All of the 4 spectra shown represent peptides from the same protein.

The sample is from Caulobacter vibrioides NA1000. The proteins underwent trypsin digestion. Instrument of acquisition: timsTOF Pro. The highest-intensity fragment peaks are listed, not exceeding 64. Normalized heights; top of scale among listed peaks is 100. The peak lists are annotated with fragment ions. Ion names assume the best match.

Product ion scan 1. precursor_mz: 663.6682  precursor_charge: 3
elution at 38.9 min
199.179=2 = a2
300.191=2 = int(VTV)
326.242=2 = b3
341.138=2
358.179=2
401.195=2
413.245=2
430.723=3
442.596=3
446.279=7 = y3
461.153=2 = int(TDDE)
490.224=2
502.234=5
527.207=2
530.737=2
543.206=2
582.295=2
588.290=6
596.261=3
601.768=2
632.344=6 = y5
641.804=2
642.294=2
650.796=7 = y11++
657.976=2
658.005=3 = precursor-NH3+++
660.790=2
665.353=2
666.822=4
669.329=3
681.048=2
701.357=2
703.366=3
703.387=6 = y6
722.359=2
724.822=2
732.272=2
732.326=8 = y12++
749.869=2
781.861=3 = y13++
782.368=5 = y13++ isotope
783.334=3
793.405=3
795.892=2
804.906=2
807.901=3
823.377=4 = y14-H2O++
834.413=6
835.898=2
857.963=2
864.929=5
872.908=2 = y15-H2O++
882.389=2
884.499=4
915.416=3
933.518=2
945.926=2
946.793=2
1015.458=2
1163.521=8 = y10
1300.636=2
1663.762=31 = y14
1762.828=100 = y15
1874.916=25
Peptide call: LLVTVYHTDDEAADLWK
Probability correct: 99%
Could also be: n/a

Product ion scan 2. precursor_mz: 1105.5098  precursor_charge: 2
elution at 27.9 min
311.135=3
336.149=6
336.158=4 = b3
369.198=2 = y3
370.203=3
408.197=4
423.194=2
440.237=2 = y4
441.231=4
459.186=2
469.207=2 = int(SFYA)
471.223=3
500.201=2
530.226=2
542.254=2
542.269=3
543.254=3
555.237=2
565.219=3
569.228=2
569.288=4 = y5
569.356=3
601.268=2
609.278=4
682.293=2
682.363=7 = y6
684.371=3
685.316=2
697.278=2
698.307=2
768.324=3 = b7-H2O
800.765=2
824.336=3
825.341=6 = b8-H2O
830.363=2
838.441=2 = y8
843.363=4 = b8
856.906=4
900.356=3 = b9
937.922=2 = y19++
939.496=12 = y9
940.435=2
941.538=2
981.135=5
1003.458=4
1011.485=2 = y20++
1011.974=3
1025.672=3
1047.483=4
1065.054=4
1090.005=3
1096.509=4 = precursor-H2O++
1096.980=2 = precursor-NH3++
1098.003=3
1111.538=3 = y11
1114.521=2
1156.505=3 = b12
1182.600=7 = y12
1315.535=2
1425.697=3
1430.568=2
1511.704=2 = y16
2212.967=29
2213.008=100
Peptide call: TSFYAESGGQAGDTGVIEAHGR
Probability correct: 99%
Could also be: n/a

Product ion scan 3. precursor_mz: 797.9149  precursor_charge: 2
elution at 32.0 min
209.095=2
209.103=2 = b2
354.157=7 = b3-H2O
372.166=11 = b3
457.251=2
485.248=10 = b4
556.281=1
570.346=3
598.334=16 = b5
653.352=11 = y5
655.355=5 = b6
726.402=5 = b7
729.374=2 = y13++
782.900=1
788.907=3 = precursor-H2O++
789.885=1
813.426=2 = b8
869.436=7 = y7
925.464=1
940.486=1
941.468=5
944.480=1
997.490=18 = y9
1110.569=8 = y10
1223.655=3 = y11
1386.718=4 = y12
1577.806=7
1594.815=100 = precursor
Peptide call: HAYLLGASEPLMHR
Probability correct: 99%
Could also be: n/a

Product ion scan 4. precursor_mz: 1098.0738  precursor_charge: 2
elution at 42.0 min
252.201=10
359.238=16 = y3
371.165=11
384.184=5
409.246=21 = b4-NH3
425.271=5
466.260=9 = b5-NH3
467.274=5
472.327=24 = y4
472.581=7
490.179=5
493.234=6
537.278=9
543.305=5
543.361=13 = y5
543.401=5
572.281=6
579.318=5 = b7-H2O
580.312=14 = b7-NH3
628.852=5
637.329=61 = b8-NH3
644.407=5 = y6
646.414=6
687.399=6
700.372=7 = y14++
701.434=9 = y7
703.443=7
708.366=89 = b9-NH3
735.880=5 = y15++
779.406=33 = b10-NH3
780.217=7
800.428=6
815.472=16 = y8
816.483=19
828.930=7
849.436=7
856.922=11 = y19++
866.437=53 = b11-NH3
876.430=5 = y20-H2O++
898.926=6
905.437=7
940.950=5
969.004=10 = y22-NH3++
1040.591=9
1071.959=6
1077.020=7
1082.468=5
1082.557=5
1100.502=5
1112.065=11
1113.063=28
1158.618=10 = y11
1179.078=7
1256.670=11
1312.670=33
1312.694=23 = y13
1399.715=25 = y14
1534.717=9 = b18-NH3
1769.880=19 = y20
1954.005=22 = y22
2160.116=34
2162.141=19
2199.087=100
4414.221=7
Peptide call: QLALGGGGAASGPEDVNGTALIAR
Probability correct: 99%
Could also be: n/a

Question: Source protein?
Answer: Alanine--tRNA ligase (alaS, Q9A5C1).

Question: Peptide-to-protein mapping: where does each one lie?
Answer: LLVTVYHTDDEAADLWK (125-141), HAYLLGASEPLMHR (312-325), TSFYAESGGQAGDTGVIEAHGR (495-516), QLALGGGGAASGPEDVNGTALIAR (759-782).

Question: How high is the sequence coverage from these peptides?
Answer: Out of 880 residues, 77; that is 9%.